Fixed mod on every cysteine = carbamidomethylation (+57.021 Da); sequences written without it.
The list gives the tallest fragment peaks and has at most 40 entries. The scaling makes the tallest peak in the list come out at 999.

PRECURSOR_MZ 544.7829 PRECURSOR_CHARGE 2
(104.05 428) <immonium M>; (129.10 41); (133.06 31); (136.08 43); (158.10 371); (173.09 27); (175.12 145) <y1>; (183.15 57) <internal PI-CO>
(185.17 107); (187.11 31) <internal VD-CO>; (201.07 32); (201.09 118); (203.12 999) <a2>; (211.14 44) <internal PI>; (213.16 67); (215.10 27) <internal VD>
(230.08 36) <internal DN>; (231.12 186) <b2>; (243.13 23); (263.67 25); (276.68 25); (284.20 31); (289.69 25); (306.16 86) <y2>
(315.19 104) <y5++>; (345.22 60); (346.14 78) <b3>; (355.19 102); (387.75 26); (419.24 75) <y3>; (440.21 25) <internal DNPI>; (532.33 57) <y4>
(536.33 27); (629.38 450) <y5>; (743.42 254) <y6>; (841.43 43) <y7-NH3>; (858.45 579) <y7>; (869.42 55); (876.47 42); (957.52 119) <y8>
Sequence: MVDNPIIMR, firm
Modified residues: none
Elemental formula: C46H81N13O13S2
Calculated mass: 1087.5518 Da
Error: -0.5 ppm
Matched intensity: 75%
Cleavages seen: 8 of 8
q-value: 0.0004
Precursor neutral mass: 1087.551 Da
Residues whose order the peaks leave open: none

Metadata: Peptides were generated by digestion with trypsin. Spectra were recorded on Q Exactive HF using HCD fragmentation.